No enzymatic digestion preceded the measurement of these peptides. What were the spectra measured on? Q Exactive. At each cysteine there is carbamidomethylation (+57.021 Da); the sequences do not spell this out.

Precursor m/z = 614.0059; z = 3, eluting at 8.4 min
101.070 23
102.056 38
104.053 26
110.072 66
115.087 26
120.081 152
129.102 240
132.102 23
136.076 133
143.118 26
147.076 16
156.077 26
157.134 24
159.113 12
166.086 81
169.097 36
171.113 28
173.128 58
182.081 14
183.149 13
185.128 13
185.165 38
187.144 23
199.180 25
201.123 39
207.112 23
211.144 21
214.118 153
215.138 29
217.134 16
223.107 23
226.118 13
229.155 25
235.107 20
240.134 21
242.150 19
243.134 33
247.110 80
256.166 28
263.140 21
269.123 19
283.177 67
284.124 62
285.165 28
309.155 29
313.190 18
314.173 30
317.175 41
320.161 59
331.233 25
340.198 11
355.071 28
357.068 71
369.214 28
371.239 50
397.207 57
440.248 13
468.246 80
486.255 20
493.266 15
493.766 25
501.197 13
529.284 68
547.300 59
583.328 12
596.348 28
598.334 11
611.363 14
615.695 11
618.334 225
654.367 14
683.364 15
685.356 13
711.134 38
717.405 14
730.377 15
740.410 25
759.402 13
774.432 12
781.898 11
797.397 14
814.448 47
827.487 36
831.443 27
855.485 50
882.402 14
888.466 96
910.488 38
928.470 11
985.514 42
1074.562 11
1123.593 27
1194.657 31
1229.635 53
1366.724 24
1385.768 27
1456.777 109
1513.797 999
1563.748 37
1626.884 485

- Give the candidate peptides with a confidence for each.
  GGVLGARPFPGGGVAARPGF (99%)

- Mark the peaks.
  m/z 166.086: y(1)
m/z 223.107: y(2)
m/z 320.161: y(3)
m/z 547.300: y(5)
m/z 618.334: y(6)
m/z 717.405: y(7)
m/z 774.432: y(8)
m/z 831.443: y(9)
m/z 888.466: y(10)
m/z 985.514: y(11)
m/z 493.266: y(11)²⁺
m/z 1229.635: y(13)
m/z 1456.777: y(15)
m/z 1513.797: y(16)
m/z 1626.884: y(17)
m/z 214.118: b(3)
m/z 611.363: b(7)
m/z 855.485: b(9)
m/z 1123.593: b(13)
m/z 827.487: a(9)
m/z 143.118: int(LG-CO)
m/z 171.113: int(LG)
m/z 242.150: int(LGA)
m/z 269.123: int(PGGG)
m/z 285.165: int(GAR)
m/z 120.081: immonium F

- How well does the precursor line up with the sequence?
  A theoretical m/z of 614.0041 puts the error at +3.0 ppm.

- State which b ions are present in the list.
  b3, b7, b9 and b13.

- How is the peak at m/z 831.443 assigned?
  At m/z 831.443: y(9), corresponding to the last 9 residues (GGVAARPGF), charge 1+.

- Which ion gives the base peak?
  You are looking at y(16) at m/z 1513.797, which corresponds to the last 16 residues (GARPFPGGGVAARPGF), charge 1+.